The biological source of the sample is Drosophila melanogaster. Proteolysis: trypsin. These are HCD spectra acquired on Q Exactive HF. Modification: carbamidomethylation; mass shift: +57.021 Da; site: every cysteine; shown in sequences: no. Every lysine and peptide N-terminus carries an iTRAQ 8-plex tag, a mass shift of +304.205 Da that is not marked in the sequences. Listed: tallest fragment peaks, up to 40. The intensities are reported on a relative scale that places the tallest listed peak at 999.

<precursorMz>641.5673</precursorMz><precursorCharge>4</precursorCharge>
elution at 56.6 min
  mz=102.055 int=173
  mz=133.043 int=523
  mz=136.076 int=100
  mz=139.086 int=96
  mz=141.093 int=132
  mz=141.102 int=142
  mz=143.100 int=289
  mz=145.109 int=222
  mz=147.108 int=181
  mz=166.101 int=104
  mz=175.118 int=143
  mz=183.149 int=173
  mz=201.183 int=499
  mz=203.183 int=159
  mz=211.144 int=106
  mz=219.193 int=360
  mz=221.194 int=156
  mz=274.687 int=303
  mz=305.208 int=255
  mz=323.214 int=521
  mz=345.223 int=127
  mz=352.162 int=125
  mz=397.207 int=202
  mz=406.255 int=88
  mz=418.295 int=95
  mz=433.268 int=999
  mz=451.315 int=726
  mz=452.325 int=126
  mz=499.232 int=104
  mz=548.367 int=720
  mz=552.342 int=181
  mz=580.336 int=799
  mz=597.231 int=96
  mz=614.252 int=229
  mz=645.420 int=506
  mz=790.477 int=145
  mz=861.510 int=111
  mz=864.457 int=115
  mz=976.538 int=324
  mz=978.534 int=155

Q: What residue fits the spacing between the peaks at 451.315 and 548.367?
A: Spacing 97.052 -> proline (P), residue mass 97.053.

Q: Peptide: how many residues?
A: Peptide length = 17 residues.

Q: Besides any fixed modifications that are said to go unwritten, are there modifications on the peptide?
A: Yes, it carries phosphorylation on S9.

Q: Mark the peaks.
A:
b1 433.27
b2 580.34
y1 451.32
y2 548.37
imm C(cam) 133.04
y3²⁺ 323.21
y3 645.42
b6 976.54
y2²⁺ 274.69
tag ion 305.21
int. PLAD 397.21
a2 552.34
int. PL-CO 183.15
b4 790.48
b5 861.51
int. PL 211.14

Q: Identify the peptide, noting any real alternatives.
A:
#1 QFPLADPAS(ph)NFDACPPK, probability 0.99

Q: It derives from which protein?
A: Trehalase (Trehl, A1ZAE9), residues 1003 to 1019 (not unique: other genes encoding it, 1).